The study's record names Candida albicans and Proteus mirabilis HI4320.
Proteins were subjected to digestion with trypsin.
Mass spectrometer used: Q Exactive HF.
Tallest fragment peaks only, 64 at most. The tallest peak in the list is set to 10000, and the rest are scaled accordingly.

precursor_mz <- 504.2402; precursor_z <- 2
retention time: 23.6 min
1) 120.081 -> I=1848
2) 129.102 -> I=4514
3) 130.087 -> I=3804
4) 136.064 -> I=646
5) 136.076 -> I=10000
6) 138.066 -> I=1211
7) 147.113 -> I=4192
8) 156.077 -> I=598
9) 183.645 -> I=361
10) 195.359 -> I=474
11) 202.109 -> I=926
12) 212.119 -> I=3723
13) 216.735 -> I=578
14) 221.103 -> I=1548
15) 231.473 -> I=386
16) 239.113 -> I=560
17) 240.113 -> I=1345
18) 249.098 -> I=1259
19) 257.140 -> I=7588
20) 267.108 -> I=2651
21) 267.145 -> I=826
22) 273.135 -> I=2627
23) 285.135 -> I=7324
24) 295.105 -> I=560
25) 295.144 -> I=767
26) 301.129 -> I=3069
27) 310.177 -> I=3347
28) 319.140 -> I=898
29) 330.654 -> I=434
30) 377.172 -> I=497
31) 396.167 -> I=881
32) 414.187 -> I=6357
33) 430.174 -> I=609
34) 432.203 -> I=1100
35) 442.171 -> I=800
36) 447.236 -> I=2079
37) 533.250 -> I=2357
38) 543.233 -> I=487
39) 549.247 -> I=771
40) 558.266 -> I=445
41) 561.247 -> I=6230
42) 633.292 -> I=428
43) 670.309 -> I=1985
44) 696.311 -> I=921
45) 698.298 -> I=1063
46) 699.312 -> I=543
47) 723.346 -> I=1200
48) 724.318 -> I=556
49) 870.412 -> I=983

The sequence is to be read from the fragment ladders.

Precursor: m/z 504.2402; charge: 2+; neutral mass: 1006.466 Da.

With water plus a proton (19.018) as the starting point, the y ladder from the C-terminus reads:
y1 147.113: +128.095 = K
y2 310.177: +163.064 = Y
y3 447.236: +137.059 = H
y5 723.346: +276.110 = tentatively E + F, order unknown
y6 870.412: +147.066 = F
Subtracting the last y ion from MH+: 137.06 = H

Reading the b ions from the N-terminus, with a proton (1.007) as the start:
b2 285.135: +284.128 = tentatively F + H, order unknown
b3 432.203: +147.068 = F
b4 561.247: +129.044 = E
b5 698.298: +137.051 = H
Step from the last b ion to MH+ less water: 291.16 = tentatively K + Y, order unknown

So the match is HFFEHYK, and its mass works out to 1006.466 Da.

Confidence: 0.99
Fragment assignments:
120.081	immonium F
129.102	y1-H2O
130.087	y1-NH3
136.076	immonium Y
147.113	y1
239.113	int. EH-CO
249.098	int. EH-H2O
257.140	a2
267.108	int. EH
273.135	int. HY-CO
285.135	b2
295.144	int. FF
301.129	int. HY
310.177	y2
414.187	b3-H2O
430.174	int. EHY
432.203	b3
447.236	y3
533.250	a4
543.233	b4-H2O
558.266	y4-H2O
561.247	b4
670.309	a5
698.298	b5
723.346	y5
870.412	y6